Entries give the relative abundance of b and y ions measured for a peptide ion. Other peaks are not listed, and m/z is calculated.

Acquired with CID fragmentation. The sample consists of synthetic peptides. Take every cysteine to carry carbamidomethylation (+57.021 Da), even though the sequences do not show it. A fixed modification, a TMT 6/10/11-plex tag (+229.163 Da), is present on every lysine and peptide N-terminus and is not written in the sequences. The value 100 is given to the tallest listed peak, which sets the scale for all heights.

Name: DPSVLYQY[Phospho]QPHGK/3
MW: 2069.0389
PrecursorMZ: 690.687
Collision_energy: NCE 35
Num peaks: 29
285.682 11 y_3 2+
334.208 18 y_4 2+
345.197 40 b_1
376.276 19 y_1
398.237 2 y_5 2+
433.297 49 y_2
442.250 1 b_2
519.752 13 y_6 2+
529.282 5 b_3
570.356 23 y_3
583.781 4 y_7 2+
628.350 36 b_4
665.313 34 y_8 2+
667.409 100 y_4
721.855 13 y_9 2+
741.434 60 b_5
771.389 5 y_10 2+
795.467 4 y_5
814.905 14 y_11 2+
819.382 15 b_11 2+
847.893 5 b_12 2+
863.432 61 y_12 2+
904.498 36 b_6
1032.556 16 b_7
1038.497 13 y_6
1166.556 2 y_7
1275.586 7 b_8
1329.619 3 y_8
1403.645 16 b_9

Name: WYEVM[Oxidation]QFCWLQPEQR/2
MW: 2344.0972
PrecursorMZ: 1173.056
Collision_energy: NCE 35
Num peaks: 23
416.250 23 b_1
432.220 2 y_3
529.273 100 y_4
579.313 26 b_2
657.331 34 y_5
708.355 83 b_3
770.416 26 y_6
807.424 65 b_4
954.459 13 b_5
956.495 36 y_7
1082.518 23 b_6
1116.526 46 y_8
1229.586 17 b_7
1263.594 40 y_9
1389.617 16 b_8
1391.652 33 y_10
1538.688 18 y_11
1575.696 13 b_9
1637.756 16 y_12
1688.780 25 b_10
1766.799 9 y_13
1816.839 46 b_11
1929.862 13 y_14

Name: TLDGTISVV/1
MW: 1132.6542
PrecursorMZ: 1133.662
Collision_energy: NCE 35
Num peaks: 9
331.218 3 b_1
444.302 8 b_2
559.329 100 b_3
616.350 10 b_4
717.398 56 b_5
803.451 1 y_8
830.482 89 b_6
917.514 76 b_7
1016.583 80 b_8

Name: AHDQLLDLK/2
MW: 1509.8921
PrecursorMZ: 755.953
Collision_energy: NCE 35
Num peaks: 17
301.207 8 b_1
376.276 17 y_1
438.266 9 b_2
489.360 100 y_2
553.293 75 b_3
604.387 18 y_3
605.853 9 y_8 2+
681.352 14 b_4
717.471 17 y_4
794.436 15 b_5
830.555 13 y_5
907.520 16 b_6
958.613 38 y_6
1022.547 94 b_7
1073.640 13 y_7
1135.631 10 b_8
1210.699 11 y_8

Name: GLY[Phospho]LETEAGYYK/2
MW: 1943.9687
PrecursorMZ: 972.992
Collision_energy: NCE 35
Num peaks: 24
287.192 7 b_1
376.276 39 y_1
400.276 19 b_2
530.779 1 y_7 2+
539.339 48 y_2
643.305 26 b_3
702.402 20 y_3
756.389 29 b_4
759.424 70 y_4
829.899 6 y_11 2+
830.461 100 y_5
885.432 59 b_5
959.504 20 y_6
986.480 5 b_6
1060.551 64 y_7
1115.522 49 b_7
1186.559 44 b_8
1189.594 31 y_8
1243.581 20 b_9
1302.678 24 y_9
1406.644 28 b_10
1545.708 12 y_10
1569.708 24 b_11
1658.792 10 y_11

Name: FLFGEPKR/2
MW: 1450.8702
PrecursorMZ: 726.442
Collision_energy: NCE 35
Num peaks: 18
377.239 41 b_1
379.740 1 y_4 2+
408.250 2 y_5 2+
481.785 4 y_6 2+
490.323 41 b_2
532.377 1 y_2
538.327 8 y_7 2+
629.430 100 y_3
637.391 33 b_3
639.387 26 b_7 2+
694.413 35 b_4
758.472 5 y_4
815.494 36 y_5
823.455 91 b_5
920.508 2 b_6
962.562 48 y_6
1075.646 42 y_7
1277.766 22 b_7

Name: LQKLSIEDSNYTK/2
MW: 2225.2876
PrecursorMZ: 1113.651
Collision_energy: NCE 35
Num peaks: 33
343.254 3 b_1
376.276 10 y_1
471.313 5 b_2
477.323 9 y_2
478.748 3 y_6 2+
571.389 2 b_6 2+
635.910 2 b_7 2+
640.387 9 y_3
693.424 12 b_8 2+
736.940 4 b_9 2+
754.430 5 y_4
793.961 10 b_10 2+
828.571 15 b_3
841.462 100 y_5
875.493 4 b_11 2+
878.498 11 y_11 2+
941.655 30 b_4
942.528 24 y_12 2+
956.489 30 y_6
1028.687 18 b_5
1085.531 12 y_7
1141.771 7 b_6
1198.615 7 y_8
1270.813 19 b_7
1285.647 25 y_9
1385.840 88 b_8
1398.731 16 y_10
1472.872 3 b_9
1586.915 6 b_10
1749.979 10 b_11
1755.989 7 y_11
1851.026 10 b_12
1884.048 2 y_12